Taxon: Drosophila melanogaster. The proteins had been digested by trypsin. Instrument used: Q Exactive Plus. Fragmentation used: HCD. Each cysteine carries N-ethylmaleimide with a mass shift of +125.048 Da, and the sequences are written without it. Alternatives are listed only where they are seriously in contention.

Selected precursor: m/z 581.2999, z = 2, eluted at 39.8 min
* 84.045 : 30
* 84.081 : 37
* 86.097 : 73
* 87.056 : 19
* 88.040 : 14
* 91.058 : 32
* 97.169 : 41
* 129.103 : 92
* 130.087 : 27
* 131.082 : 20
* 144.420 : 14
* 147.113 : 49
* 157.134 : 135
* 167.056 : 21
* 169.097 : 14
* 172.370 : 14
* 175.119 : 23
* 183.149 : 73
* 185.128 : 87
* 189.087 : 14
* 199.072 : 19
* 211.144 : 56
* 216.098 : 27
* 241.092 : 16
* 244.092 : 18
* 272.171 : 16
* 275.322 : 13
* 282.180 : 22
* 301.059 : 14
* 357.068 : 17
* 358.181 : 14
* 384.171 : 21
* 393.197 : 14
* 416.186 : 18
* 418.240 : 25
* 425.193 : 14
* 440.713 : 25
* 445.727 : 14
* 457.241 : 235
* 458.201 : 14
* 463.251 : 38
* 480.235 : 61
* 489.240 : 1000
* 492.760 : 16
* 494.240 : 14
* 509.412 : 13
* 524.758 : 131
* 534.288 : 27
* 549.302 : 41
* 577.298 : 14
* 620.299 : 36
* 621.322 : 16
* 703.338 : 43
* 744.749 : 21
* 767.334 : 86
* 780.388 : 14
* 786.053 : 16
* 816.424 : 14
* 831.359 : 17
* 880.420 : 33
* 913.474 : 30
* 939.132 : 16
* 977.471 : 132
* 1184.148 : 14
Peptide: LAPLM[+15.9949]SDRDK
P(correct): 99%
Close rivals: -
Precursor mass error: -0.6 ppm | Bond coverage: 7 of 9 | Residues whose order the peaks leave open: S6-D7, R8-D9
Labelled peaks:
mz,ion
84.081,immonium K-NH3
86.097,immonium L/I
88.040,immonium D
129.103,y1-H2O
130.087,y1-NH3
147.113,y1
157.134,a2
169.097,internal AP
183.149,internal PL-CO
185.128,b2
211.144,internal PL
282.180,b3
358.181,internal PLM[+15.9949]
384.171,y6²⁺
418.240,y3
440.713,y7²⁺
457.241,y8-CH4SO²⁺
480.235,y8-H2O²⁺
489.240,y8²⁺
492.760,y9-CH4SO²⁺
524.758,y9²⁺
549.302,precursor-CH4SO²⁺
620.299,y5
703.338,y6-CH4SO
767.334,y6
816.424,y7-CH4SO
880.420,y7
913.474,y8-CH4SO
977.471,y8